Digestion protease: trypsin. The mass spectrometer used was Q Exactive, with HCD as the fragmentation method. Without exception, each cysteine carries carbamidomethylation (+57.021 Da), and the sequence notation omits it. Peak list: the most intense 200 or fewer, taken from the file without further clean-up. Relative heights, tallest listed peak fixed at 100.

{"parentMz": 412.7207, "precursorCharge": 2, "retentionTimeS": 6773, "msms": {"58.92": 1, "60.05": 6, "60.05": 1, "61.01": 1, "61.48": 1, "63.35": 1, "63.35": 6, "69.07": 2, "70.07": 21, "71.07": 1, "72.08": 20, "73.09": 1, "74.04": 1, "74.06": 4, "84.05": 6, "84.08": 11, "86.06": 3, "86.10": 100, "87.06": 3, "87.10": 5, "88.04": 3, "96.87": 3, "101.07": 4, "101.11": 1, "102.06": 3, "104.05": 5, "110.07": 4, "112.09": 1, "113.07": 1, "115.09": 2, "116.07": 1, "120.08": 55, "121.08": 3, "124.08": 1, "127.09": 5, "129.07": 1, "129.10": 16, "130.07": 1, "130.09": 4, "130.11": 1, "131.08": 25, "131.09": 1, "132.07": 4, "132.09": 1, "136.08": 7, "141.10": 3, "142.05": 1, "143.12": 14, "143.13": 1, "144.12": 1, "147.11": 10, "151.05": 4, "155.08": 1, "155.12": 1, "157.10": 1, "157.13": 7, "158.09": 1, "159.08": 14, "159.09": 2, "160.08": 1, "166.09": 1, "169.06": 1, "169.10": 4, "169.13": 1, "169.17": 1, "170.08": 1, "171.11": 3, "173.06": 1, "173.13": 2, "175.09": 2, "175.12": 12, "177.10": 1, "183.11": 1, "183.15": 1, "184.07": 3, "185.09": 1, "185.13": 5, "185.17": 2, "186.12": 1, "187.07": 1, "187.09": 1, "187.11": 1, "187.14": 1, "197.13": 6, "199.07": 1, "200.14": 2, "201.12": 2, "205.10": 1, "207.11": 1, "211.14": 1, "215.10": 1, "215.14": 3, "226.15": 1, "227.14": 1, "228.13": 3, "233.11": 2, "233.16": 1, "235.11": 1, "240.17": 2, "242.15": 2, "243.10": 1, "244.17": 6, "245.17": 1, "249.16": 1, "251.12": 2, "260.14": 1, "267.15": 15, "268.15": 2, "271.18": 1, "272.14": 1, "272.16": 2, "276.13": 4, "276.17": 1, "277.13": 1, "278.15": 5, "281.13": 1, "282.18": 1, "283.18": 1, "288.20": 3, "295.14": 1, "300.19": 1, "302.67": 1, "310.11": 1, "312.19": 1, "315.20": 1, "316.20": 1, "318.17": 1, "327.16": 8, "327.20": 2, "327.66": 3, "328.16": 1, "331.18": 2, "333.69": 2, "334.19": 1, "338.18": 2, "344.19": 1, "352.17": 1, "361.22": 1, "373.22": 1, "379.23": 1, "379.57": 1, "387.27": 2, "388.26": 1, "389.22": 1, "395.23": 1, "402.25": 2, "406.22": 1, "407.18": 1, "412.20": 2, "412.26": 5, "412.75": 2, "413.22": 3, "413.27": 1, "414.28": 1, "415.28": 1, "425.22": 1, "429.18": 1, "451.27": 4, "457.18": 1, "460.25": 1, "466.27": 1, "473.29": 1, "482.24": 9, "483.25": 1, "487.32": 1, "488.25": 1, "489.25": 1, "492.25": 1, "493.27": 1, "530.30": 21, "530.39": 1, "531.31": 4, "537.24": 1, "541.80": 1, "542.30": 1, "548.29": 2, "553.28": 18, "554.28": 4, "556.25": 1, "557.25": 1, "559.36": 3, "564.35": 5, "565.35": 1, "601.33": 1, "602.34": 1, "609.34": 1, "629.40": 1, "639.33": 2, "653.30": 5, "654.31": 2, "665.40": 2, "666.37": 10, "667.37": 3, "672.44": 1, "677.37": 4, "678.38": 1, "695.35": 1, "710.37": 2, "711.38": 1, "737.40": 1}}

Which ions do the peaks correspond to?
a1 (60.05), K-17 immonium (84.08), L/I immonium (86.10), L/I immonium iso1 (87.10), int AG-28 (101.07), K immonium (101.11), M immonium (104.05), F immonium (120.08), F immonium iso1 (121.08), int AG (129.07), y1-18 (129.10), y1-17 (130.09), y1-18 iso1 (130.11), a2 (131.08), y1-17 iso1 (131.09), a2 iso1 (132.09), y1 (147.11), int AI-28 (157.13), b2 (159.08), b2 iso1 (160.08), int GF-28 (177.10), int AI (185.13), int GF (205.10), y4-17(2+) (233.11), int IAG (242.15), a3 (244.17), a3 iso1 (245.17), y2-18 (260.14), b3 (272.16), int AGF (276.13), y2 (278.15), y6(2+) (333.69), y6(2+) iso1 (334.19), int IAGF (389.22), int AGFM (407.18), y3 (425.22), y4 (482.24), y4 iso1 (483.25), y5 (553.28), y5 iso1 (554.28), y6 (666.37), y6 iso1 (667.37), y7 (737.40)

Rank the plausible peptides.
SAIAGFMK
P(correct): 99%

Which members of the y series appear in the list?
y1, y2, y3, y4, y5, y6 and y7.

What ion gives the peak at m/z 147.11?
The identity of the m/z 147.11 peak is y1: the last residue (K), charge 1+.